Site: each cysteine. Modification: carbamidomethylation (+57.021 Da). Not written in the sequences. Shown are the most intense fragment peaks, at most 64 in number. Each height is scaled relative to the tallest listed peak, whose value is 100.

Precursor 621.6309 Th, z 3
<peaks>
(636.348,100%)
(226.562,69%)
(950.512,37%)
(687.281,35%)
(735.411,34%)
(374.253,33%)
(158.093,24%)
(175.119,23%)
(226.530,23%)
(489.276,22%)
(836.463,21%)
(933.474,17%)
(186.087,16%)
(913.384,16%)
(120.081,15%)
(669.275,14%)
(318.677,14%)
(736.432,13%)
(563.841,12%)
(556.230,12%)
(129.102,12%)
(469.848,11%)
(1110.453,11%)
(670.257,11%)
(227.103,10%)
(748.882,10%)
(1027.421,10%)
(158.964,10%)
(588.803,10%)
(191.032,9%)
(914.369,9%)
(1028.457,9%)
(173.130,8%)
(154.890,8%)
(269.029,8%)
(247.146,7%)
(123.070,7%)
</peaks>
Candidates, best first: {"NAYHSNPENTVFDAKR": "very strong, 99%"}
Monoisotopic mass: 1861.8707 Da
Intensity explained: 69%
Backbone bonds with an ion: 9 of 15
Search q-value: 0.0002
From protein: non-chaperonin molecular chaperone ATPase (FOMPIDRAFT_1054958, S8DPM8)
Order not shown by the fragments: N1-A2, Y3-N6, P7-E8, A14-K15
Assigned peaks:
<peaks>
(636.348,100%) <y5>
(226.562,69%) <unassigned>
(950.512,37%) <y8>
(687.281,35%) <b6>
(735.411,34%) <y6>
(374.253,33%) <y3>
(158.093,24%) <a2>
(175.119,23%) <y1>
(226.530,23%) <unassigned>
(489.276,22%) <y4>
(836.463,21%) <y7>
(933.474,17%) <y8-NH3>
(186.087,16%) <b2>
(913.384,16%) <b8>
(120.081,15%) <imm(F)>
(669.275,14%) <b6-H2O>
(318.677,14%) <y5^2>
(736.432,13%) <unassigned>
(563.841,12%) <unassigned>
(556.230,12%) <b10-NH3^2>
(129.102,12%) <unassigned>
(469.848,11%) <unassigned>
(1110.453,11%) <b10-H2O>
(670.257,11%) <b6-NH3>
(227.103,10%) <internal PE>
(748.882,10%) <unassigned>
(1027.421,10%) <b9>
(158.964,10%) <unassigned>
(588.803,10%) <y10^2>
(191.032,9%) <unassigned>
(914.369,9%) <unassigned>
(1028.457,9%) <unassigned>
(173.130,8%) <unassigned>
(154.890,8%) <unassigned>
(269.029,8%) <unassigned>
(247.146,7%) <internal VF>
(123.070,7%) <unassigned>
</peaks>

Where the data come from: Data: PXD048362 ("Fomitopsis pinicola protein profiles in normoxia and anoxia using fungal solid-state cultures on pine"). Species of origin: Fomitopsis pinicola. Digestion of the proteins employed trypsin. The data come from Orbitrap Exploris 480.